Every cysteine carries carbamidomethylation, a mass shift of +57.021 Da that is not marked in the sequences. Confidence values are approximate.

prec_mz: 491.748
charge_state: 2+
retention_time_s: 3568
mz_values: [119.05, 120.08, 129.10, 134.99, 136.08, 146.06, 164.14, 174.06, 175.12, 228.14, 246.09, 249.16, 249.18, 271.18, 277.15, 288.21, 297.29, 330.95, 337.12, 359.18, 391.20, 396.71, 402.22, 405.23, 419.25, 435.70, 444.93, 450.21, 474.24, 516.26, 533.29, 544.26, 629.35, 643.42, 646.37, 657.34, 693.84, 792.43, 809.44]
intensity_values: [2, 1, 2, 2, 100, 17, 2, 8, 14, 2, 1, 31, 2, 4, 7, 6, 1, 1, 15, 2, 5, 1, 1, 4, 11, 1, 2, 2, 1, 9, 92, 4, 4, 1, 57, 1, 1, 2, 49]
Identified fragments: 175.12: y(1) +R, 288.21: y(2) +L, 419.25: y(3) +M, 533.29: y(4) +N, 646.37: y(5) +L, 809.44: y(6) +Y, 405.23: y(6)(2+), 174.06: b(1) +(ac)-M, 337.12: b(2) +Y, 450.21: b(3) +L, 271.18: y(2)-NH3, 402.22: y(3)-NH3, 516.26: y(4)-NH3, 629.35: y(5)-NH3, 146.06: a(1), 228.14: internal LN, 249.16: internal YL-CO, 277.15: internal YL, 359.18: internal LNM, 391.20: internal YLN, 136.08: imm(Y)
What it could be:
#1 (ac)-MYLNMLR, probability 99%
PTMs: acetylation on the N-terminus; Elemental formula: C43H71N11O11S2; Protein: Sorting nexin-27 (SNX27, Q96L92); Position in protein: 413-419; Observed mass: 981.481 Da

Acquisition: The specimen is from Homo sapiens. These are HCD spectra.